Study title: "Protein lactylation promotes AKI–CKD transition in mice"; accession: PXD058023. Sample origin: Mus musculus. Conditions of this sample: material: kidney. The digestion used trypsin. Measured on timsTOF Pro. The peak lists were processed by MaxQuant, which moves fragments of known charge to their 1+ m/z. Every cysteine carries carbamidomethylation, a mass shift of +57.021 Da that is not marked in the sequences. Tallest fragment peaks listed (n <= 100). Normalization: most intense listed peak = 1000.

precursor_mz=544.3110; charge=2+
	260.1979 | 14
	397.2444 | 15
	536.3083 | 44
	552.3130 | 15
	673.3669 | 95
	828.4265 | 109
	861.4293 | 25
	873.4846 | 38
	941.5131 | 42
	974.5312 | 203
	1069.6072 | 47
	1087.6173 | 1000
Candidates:
1. ITK[Lactyl]HFELK, strong, 90%
Chemical formula: C51H82N12O14; Precursor mass error: +0.1 ppm; Backbone bonds with an ion: 6 of 7; Protein match: GTP:AMP phosphotransferase AK3, mitochondrial (Ak3, Q9WTP7); Location: 27-34; Protein's organism: Mus musculus
Matched peaks:
m/z 260.20: y2
m/z 397.24: b3-18
m/z 536.31: y4
m/z 552.31: b4
m/z 673.37: y5
m/z 828.43: b6
m/z 873.48: y6
m/z 941.51: b7
m/z 974.53: y7
m/z 1087.62: parent